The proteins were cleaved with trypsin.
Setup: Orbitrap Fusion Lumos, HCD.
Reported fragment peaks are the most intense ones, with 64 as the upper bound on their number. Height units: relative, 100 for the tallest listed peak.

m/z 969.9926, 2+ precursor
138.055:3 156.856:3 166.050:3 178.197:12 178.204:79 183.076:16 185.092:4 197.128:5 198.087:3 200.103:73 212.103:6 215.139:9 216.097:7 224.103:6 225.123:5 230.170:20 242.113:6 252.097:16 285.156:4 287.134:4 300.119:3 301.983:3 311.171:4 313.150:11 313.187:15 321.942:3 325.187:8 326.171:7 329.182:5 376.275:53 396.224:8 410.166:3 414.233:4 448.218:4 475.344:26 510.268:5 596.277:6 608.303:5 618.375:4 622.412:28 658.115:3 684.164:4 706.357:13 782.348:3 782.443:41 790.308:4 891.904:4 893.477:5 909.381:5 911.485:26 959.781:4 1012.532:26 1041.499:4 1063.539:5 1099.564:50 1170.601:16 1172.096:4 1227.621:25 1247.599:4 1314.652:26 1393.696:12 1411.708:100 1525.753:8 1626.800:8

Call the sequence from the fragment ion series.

From precursor m/z 969.9926 and charge 2+, the neutral mass comes to 1937.971 Da.

y series, reading in from the C-terminus, initial value water plus a proton (19.018):
y1 376.275: +357.257 = K(+229.16)
y2 475.344: +99.069 = V
y3 622.412: +147.068 = F
y4 782.443: +160.031 = C(+57.02)
y5 911.485: +129.042 = E
y6 1012.532: +101.047 = T
y7 1099.564: +87.032 = S
y8 1170.601: +71.037 = A
y9 1227.621: +57.020 = G
y10 1314.652: +87.031 = S
y11 1411.708: +97.056 = P
y12 1525.753: +114.045 = N
y13 1626.800: +101.047 = T
The whole peptide (MH+) lies 312.18 above the last y ion, matching a gap, not read here

b ions in order from the N-terminus, measured from a proton (1.007):
b2 200.103: +199.096 = a gap that could be A + Q
b3 313.187: +113.084 = L/I
b4 414.233: +101.046 = T

The steps fix {199.096}LTNPSGASTEC[Carbamidomethyl]FVK[TMT6plex], where a mass stands for residues that they leave open. Mass does not tell L from I, so L stands for either.

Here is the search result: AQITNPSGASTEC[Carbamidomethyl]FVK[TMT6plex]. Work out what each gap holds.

AQ weighs 199.096, for the gap of 199.096.
The peptide's calculated mass is 1937.972 Da.

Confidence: 0.99
Peak labels:
mz,ion
183.076,b(2)-NH3
185.092,int. PS
197.128,int. IT-H2O
198.087,int. TN-H2O
200.103,b(2)
212.103,int. NP
215.139,int. IT
216.097,int. TN
224.103,int. PSG-H2O
230.170,tag ion
242.113,int. PSG
311.171,int. ITN-H2O
313.150,int. TNP
313.187,b(3)
329.182,int. ITN
376.275,y(1)
396.224,b(4)-H2O
414.233,b(4)
475.344,y(2)
510.268,b(5)-H2O
608.303,b(6)-NH3
622.412,y(3)
706.357,y(11)^2
782.443,y(4)
893.477,y(5)-H2O
911.485,y(5)
1012.532,y(6)
1099.564,y(7)
1170.601,y(8)
1227.621,y(9)
1314.652,y(10)
1393.696,y(11)-H2O
1411.708,y(11)
1525.753,y(12)
1626.800,y(13)